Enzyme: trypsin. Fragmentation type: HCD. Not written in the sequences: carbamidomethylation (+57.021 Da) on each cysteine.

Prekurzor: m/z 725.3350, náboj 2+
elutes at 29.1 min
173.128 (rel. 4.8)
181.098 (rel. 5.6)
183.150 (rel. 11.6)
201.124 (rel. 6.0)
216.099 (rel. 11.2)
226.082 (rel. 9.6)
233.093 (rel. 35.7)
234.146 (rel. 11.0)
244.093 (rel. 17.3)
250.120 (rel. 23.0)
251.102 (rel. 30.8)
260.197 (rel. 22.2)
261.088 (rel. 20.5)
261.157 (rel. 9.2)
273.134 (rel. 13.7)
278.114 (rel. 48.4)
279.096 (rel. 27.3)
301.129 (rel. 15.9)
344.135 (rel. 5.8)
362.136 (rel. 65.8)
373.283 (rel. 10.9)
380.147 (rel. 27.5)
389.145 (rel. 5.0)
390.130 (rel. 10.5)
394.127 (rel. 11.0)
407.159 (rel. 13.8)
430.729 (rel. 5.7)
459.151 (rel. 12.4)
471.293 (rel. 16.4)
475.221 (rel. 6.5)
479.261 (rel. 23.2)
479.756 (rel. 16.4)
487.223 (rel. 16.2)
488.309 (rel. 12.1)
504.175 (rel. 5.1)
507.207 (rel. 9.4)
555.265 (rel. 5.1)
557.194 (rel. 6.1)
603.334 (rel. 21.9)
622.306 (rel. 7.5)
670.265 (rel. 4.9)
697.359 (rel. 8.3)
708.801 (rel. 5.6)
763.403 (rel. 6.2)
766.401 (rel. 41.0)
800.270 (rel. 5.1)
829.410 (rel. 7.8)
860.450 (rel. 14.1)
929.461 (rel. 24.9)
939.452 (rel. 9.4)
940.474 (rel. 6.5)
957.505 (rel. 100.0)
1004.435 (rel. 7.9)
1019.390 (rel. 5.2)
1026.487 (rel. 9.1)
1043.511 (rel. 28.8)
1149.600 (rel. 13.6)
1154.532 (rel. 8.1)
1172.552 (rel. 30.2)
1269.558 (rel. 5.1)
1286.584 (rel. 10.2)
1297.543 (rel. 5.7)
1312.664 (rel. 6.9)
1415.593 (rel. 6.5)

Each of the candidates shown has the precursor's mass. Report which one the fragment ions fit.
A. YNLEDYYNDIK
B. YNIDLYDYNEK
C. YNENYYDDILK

C, i.e. YNENYYDDILK. Matched b and y ions per candidate: 4 for A, 3 for B and 11 for C.

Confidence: 0.99
Assignments:
250.120 a2
260.197 y2
261.088 b2-NH3
278.114 b2
373.283 y3
389.145 b3-H2O
390.130 b3-NH3
394.127 YDD internal
407.159 b3
488.309 y4
504.175 b4-NH3
507.207 YDDI internal
603.334 y5
766.401 y6
929.461 y7
1026.487 y8-NH3
1043.511 y8
1154.532 y9-H2O
1172.552 y9
1269.558 y10-NH3
1286.584 y10